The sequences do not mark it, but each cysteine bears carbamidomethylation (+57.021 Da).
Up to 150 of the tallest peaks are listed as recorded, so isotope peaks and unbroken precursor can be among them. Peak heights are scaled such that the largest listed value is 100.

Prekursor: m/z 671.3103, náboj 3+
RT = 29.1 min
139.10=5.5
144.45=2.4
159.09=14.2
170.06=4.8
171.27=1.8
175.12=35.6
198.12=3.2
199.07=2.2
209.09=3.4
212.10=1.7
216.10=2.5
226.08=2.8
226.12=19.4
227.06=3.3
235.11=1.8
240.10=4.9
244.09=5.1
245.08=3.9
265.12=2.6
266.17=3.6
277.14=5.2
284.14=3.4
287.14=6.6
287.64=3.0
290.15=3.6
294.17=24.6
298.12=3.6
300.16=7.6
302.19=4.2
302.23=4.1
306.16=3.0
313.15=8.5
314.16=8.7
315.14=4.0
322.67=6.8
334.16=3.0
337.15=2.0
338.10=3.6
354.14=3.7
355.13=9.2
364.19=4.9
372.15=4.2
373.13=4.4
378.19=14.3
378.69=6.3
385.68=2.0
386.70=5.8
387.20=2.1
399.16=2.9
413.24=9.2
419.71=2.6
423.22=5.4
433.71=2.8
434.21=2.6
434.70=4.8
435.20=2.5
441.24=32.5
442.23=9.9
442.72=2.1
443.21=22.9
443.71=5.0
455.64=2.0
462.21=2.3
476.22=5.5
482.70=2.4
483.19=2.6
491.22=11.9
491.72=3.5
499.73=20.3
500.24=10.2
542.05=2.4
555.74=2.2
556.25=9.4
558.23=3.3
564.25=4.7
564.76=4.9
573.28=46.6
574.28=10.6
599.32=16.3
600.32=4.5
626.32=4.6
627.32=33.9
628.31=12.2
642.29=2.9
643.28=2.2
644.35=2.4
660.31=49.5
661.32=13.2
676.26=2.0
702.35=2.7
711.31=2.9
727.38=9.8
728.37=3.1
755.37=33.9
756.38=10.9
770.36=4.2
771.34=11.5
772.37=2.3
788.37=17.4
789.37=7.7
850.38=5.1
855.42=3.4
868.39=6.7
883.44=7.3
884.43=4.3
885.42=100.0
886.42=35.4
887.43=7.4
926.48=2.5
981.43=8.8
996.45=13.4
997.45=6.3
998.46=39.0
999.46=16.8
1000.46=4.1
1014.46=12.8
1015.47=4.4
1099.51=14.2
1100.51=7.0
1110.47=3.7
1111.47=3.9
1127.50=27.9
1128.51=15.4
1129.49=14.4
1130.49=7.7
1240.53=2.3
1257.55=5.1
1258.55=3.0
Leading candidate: RHFWQQDEPQSPWDR [very strong]
Modified residues: none
Chemical formula: C90H122N28O26
Cleavages seen: 13 of 14
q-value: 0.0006
Peptide ends: one end was not made by the enzyme
Interpreted peaks: 885.42: y7 | 660.31: y5 | 573.28: y4 | 998.46: b7 | 175.12: y1 | 886.42: y7 M+1 | 627.32: b4 | 755.37: b5 | 441.24: b3 | 1127.50: b8 | 294.17: b2 | 443.21: y7 2+ | 499.73: b7 2+ | 226.12: int(PQ) | 788.37: y6 | 999.46: b7 M+1 | 599.32: a4 | 1128.51: b8 M+1 | 1129.49: y9 | 378.19: b5 2+ | 159.09: W immonium | 1099.51: a8 | 996.45: y8-H2O | 661.32: y5 M+1 | 1014.46: y8 | 628.31: b4 M+1 | 491.22: b7-NH3 2+ | 771.34: y6-NH3 | 756.38: b5 M+1 | 574.28: y4 M+1 | 500.24: b7 2+ M+1 | 727.38: a5 | 556.25: y4-NH3 | 413.24: a3 | 355.13: int(QDE-H2O) | 981.43: b7-NH3 | 314.16: b4 2+ | 313.15: int(PQS) | 789.37: y6 M+1 | 1130.49: y9 M+1 | 887.43: y7 M+2 | 883.44: b6 | 1100.51: a8 M+1 | 868.39: y7-NH3 | 287.14: y4 2+ | 997.45: y8-H2O M+1 | 378.69: b5 2+ M+1 | 476.22: y3 | 423.22: b3-H2O | 277.14: b2-NH3 | 244.09: int(QD) | 1257.55: y10 | 443.71: y7 2+ M+1 | 564.76: b8 2+ M+1 | 434.70: y7-NH3 2+ | 564.25: b8 2+ | 600.32: a4 M+1 | 373.13: int(QDE) | 372.15: int(QQD) | 770.36: y6-H2O | 1000.46: b7 M+2 | 315.14: int(WQ) | 245.08: int(DE) | 1111.47: y9-H2O | 1110.47: b8-NH3 | 290.15: y2 | 266.17: a2 | 491.72: b7-NH3 2+ M+1 | 284.14: int(PW) | 227.06: int(DE-H2O) | 558.23: int(WQQD) | 198.12: int(PQ-CO) | 728.37: a5 M+1 | 1258.55: y10 M+1 | 306.16: int(FW-CO) | 334.16: int(FW) | 287.64: y4 2+ M+1 | 642.29: y5-H2O | 711.31: b11-H2O 2+ | 399.16: int(PWD) | 433.71: b6-NH3 2+ | 434.21: b6-NH3 2+ M+1 | 435.20: y7-NH3 2+ M+1 | 216.10: int(QS) | 1240.53: y10-NH3 | 462.21: int(FWQ) | 555.74: b8-NH3 2+ | 643.28: y5-NH3 | 385.68: y6-H2O 2+

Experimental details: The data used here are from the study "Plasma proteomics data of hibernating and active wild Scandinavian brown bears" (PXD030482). Sampled organism(s): Ursus arctos arctos. Conditions of this sample: material: blood plasma (EDTA); extract: 50K MWCO filter permeate. Proteolysis: trypsin. Instrument: Q Exactive HF (fragmentation by HCD).